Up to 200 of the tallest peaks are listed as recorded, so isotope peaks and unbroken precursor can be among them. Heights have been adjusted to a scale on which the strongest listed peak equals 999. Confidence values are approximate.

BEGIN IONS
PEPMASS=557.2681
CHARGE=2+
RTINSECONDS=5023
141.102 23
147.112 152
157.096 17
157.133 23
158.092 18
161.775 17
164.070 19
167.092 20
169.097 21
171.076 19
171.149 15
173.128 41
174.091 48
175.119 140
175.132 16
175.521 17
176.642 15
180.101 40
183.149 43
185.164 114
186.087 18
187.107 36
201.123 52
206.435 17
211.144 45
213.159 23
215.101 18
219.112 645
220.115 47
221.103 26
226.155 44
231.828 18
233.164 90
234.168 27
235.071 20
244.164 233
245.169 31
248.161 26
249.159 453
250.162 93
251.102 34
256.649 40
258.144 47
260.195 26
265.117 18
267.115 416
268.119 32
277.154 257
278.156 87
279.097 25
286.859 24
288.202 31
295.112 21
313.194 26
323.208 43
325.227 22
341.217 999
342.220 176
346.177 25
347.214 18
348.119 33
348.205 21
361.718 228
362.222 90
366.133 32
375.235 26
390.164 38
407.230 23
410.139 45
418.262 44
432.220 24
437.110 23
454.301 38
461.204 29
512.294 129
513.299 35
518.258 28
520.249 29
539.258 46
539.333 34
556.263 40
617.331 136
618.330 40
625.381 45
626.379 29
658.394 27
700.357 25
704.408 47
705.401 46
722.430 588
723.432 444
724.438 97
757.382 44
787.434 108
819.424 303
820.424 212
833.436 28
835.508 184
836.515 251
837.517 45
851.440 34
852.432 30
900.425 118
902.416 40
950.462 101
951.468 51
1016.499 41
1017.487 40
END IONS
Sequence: YMDYSLPPK
Certainty: firm
Mods: none
Molecular formula: C52H76N10O15S
Calculated monoisotopic mass: 1112.5212 Da
Precursor error: +0.4 ppm
Bonds covered: 7 of 8
Order not fixed by the main ion series: Y4-S5
Fragment ions:
341.217 → y3
267.115 → a2
819.424 → y7
244.164 → y2
820.424 → y7 isotope
342.220 → y3 isotope
147.112 → y1
950.462 → y8
951.468 → y8 isotope
410.139 → b3
226.155 → y2-H2O
323.208 → y3-H2O
454.301 → y4
268.119 → a2 isotope
245.169 → y2 isotope
295.112 → b2
Probably mixed in: YILPIHSIR (2+, m/z 556.33): y1 175.119, b2 277.154, y2 288.202, y3 375.235, y4 512.294, y5 625.381, y6 722.430, y7 835.508

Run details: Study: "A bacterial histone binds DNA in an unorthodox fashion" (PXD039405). Peptides were produced with trypsin as the protease. Which fragmentation method? HCD.